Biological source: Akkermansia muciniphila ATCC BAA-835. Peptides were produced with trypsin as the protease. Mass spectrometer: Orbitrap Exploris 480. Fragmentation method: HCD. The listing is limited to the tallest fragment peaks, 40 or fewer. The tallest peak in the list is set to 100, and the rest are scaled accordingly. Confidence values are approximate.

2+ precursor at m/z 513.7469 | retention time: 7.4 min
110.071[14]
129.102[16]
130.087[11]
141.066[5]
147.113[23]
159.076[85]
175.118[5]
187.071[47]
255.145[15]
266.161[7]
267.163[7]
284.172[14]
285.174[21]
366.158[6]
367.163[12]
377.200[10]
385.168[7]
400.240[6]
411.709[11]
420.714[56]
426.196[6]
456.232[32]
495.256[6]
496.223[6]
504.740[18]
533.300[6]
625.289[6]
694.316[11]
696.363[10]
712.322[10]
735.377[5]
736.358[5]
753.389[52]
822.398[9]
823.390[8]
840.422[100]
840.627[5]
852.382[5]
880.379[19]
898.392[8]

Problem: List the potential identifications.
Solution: DASGYRTEK (0.99)

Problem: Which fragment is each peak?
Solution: y1 (147.113), y3 (377.200), y4 (533.300), y5 (696.363), y6 (753.389), y7 (840.422), y7²⁺ (420.714), y8²⁺ (456.232), b2 (187.071), b8 (880.379), y1-H2O (129.102), y1-NH3 (130.087), y6-H2O (735.377), y6-NH3 (736.358), y7-NH3 (823.390), y7-H2O²⁺ (411.709), b7-H2O²⁺ (367.163), a2 (159.076), a8 (852.382), p-H2O²⁺ (504.740)